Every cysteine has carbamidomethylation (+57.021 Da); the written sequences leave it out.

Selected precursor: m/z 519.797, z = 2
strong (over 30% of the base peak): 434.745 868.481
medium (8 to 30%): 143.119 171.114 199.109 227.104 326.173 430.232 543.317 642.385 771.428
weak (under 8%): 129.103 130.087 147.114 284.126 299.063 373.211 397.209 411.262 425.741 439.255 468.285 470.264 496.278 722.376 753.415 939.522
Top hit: VAPEVLGPEK
Estimated probability: 0.99
Mods: none; Formula: C47H79N11O15; Bond coverage: 8 of 9; Observed mass: 1037.579 Da
Fragment annotation: y1-H2O at 129.10, y1-NH3 at 130.09, a2 at 143.12, y1 at 147.11, b2 at 171.11, int(PE-CO) at 199.11, int(PE) at 227.10, int(GPE) at 284.13, int(PEV) at 326.17, y3 at 373.21, b4 at 397.21, y8-H2O++ at 425.74, y4 at 430.23, y8++ at 434.75, int(PEVL) at 439.26, a5 at 468.29, y9++ at 470.26, b5 at 496.28, y5 at 543.32, y6 at 642.39, y7-H2O at 753.42, y7 at 771.43, y8 at 868.48, y9 at 939.52

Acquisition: Source organism: Homo sapiens. The fragments were produced by HCD.